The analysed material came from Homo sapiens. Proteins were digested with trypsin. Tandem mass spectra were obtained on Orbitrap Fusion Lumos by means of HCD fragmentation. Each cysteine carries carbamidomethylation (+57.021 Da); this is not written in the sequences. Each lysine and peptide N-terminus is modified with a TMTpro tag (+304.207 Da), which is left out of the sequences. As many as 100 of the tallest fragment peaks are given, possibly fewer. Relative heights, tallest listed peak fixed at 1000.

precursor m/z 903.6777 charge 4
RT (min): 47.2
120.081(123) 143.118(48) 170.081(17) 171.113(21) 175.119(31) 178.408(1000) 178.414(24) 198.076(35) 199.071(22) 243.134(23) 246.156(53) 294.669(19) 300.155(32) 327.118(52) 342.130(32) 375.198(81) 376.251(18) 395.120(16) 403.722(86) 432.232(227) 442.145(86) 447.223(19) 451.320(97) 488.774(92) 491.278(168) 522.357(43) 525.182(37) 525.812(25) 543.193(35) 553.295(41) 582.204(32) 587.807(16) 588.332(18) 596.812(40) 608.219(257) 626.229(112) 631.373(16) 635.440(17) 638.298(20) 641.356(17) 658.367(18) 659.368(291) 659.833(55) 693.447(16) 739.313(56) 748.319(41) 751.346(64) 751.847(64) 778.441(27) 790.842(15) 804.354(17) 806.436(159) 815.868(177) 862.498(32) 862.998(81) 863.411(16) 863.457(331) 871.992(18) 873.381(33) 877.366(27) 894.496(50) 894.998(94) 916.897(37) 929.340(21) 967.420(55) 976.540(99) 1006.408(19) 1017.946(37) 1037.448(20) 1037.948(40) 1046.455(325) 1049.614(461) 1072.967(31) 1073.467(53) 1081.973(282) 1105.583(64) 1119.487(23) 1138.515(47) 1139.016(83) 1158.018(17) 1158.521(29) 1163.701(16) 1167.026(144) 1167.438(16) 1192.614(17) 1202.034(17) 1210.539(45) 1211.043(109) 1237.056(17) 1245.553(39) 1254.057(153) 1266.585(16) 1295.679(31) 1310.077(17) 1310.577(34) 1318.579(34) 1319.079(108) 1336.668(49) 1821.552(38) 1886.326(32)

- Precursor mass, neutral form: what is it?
  The expression (m/z − 1.00728) × 4 evaluates to 3610.682 Da.

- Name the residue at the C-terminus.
  Arginine (R)

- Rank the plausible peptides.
  ADPAFGLESSGIAGTTSDEPERIEESGNDEAR - 0.99

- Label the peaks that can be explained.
  m/z 120.081: F immonium
m/z 143.118: internal-GL-CO
m/z 171.113: internal-GL
m/z 175.119: y1
m/z 243.134: internal-LE
m/z 246.156: y2
m/z 300.155: internal-GLE
m/z 342.130: internal-DEP
m/z 375.198: y3
m/z 376.251: b1
m/z 447.223: internal-FGLE
m/z 491.278: b2
m/z 588.332: b3
m/z 631.373: a4
m/z 638.298: y11(2+)
m/z 641.356: b4-H2O
m/z 659.368: b4
m/z 748.319: y7
m/z 751.346: y13(2+)
m/z 751.847: y13(2+) 13C
m/z 778.441: a5
m/z 806.436: b5
m/z 815.868: y14(2+)
m/z 863.457: b6
m/z 873.381: y15(2+)
m/z 877.366: y8
m/z 916.897: y16(2+)
m/z 967.420: y17(2+)
m/z 976.540: b7
m/z 1006.408: y9
m/z 1017.946: y18(2+)
m/z 1037.448: y19-H2O(2+)
m/z 1037.948: y19-NH3(2+)
m/z 1046.455: y19(2+)
m/z 1072.967: y20-H2O(2+)
m/z 1073.467: y20-NH3(2+)
m/z 1081.973: y20(2+)
m/z 1105.583: b8
m/z 1119.487: y10
m/z 1138.515: y21(2+)
m/z 1139.016: y21(2+) 13C
m/z 1158.018: y22-H2O(2+)
m/z 1158.521: y22-NH3(2+)
m/z 1167.026: y22(2+)
m/z 1192.614: b9
m/z 1202.034: y23-NH3(2+)
m/z 1210.539: y23(2+)
m/z 1211.043: y23(2+) 13C
m/z 1245.553: y24-NH3(2+)
m/z 1254.057: y24(2+)
m/z 1310.077: y25-NH3(2+)
m/z 1310.577: y25-NH3(2+) 13C
m/z 1318.579: y25(2+)
m/z 1336.668: b11

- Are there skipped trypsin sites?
  The peptide has 1, after R22.